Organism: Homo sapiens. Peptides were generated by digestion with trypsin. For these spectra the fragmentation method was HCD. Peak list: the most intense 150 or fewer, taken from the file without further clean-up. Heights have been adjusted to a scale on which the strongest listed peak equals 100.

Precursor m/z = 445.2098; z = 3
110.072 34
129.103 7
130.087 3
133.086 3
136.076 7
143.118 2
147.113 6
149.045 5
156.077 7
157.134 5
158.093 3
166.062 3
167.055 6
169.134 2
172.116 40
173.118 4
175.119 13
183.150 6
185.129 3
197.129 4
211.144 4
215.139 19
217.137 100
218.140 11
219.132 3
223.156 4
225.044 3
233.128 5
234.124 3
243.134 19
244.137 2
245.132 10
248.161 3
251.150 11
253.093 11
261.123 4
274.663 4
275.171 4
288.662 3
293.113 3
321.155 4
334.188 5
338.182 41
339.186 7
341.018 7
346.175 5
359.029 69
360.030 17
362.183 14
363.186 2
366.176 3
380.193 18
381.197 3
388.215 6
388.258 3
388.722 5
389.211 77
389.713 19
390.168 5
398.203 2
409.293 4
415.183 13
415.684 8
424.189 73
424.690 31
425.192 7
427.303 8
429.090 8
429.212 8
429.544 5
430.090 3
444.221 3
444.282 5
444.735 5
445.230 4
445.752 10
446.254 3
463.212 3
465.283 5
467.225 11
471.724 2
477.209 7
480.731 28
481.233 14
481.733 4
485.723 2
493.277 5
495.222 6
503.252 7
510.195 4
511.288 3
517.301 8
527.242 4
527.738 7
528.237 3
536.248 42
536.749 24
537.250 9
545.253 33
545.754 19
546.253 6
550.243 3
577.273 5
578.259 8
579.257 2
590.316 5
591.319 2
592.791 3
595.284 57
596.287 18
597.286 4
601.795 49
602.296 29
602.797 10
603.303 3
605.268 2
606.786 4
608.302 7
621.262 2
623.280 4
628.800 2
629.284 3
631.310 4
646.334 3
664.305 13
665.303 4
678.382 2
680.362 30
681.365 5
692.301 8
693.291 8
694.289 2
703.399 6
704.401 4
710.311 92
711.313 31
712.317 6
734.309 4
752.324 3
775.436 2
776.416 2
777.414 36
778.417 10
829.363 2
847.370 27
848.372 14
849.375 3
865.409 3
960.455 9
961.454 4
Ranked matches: {"MIELHN(deam)QEYR": "very high, 99%"}
Molecular formula: C57H88N16O19S; Monoisotopic mass: 1332.6132 Da; Share of listed intensity explained: 62%; Protein: Procathepsin L (CTSL, P07711); Location: 58-67; Protein's organism: Homo sapiens; Neutral mass: 1332.608 Da; Residues whose order the peaks leave open: none
Fragment annotation: y1 = 175.119, y2 = 338.182, y3 = 467.225, y4 = 595.284, y5 = 710.311, y6 = 847.370, y6^2+ = 424.189, y7 = 960.455, y7^2+ = 480.731, y8^2+ = 545.253, y9^2+ = 601.795, b2 = 245.132, y1-NH3 = 158.093, y2-NH3 = 321.155, y4-H2O = 577.273, y4-NH3 = 578.259, y5-H2O = 692.301, y5-NH3 = 693.291, y6-H2O = 829.363, y6-H2O^2+ = 415.183, y7-H2O^2+ = 471.724, y8-H2O^2+ = 536.248, y9-H2O^2+ = 592.791, a2 = 217.137, internal-IE-CO = 215.139, internal-LH-CO = 223.156, internal-IE = 243.134, internal-LH = 251.150, internal-HN(deam) = 253.093, internal-EY = 293.113, internal-ELH-H2O = 362.183, internal-LHN(deam) = 366.176, internal-ELH = 380.193, internal-IELH = 493.277, internal-ELHN(deam) = 495.222, internal-HN(deam)QE = 510.195, H immonium = 110.072, Y immonium = 136.076, a2 isotope = 218.140, internal-IE isotope = 244.137, y2 isotope = 339.186, internal-ELH-H2O isotope = 363.186, internal-ELH isotope = 381.197, y6-H2O^2+ isotope = 415.684, y6^2+ isotope = 424.690, y6^2+ 2nd isotope = 425.192, y7^2+ isotope = 481.233, y7^2+ 2nd isotope = 481.733, y8-H2O^2+ isotope = 536.749, y8-H2O^2+ 2nd isotope = 537.250, y8^2+ isotope = 545.754, y8^2+ 2nd isotope = 546.253, y4-NH3 isotope = 579.257, y4 isotope = 596.287, y4 2nd isotope = 597.286, y9^2+ isotope = 602.296, y9^2+ 2nd isotope = 602.797, y9^2+ 3rd isotope = 603.303, y5-NH3 isotope = 694.289, y5 isotope = 711.313, y5 2nd isotope = 712.317, y6 isotope = 848.372, y6 2nd isotope = 849.375, y7 isotope = 961.454